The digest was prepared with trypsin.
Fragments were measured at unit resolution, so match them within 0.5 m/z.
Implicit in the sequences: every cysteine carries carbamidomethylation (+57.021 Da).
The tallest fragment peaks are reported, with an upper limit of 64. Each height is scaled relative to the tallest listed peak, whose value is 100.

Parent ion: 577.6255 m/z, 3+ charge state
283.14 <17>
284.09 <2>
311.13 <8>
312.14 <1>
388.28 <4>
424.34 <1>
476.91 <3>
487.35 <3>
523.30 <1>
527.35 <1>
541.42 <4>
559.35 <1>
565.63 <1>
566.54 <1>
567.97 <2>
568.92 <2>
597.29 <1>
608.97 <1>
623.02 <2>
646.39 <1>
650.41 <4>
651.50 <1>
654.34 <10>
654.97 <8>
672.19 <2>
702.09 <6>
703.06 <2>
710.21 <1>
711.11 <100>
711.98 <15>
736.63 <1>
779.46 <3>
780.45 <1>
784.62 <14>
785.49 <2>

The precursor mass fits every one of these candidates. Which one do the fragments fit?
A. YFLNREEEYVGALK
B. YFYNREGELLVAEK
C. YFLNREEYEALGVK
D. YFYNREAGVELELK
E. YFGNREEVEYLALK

A: YFLNREEEYVGALK. Ion types: b and y; matched: 15 for A, 5 for B, 10 for C, 5 for D and 4 for E.

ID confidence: high, 99%
Explained peaks: y(12)++ = 711.11, a(2) = 283.14, y(13)++ = 784.62, y(11)++ = 654.34, b(2) = 311.13, y(12)-H2O++ = 702.09, y(6) = 650.41, y(4) = 388.28, b(8)++ = 541.42, y(7) = 779.46, y(5) = 487.35, b(7)++ = 476.91, b(9)++ = 623.02, y(7) isotope = 780.45, y(6) isotope = 651.50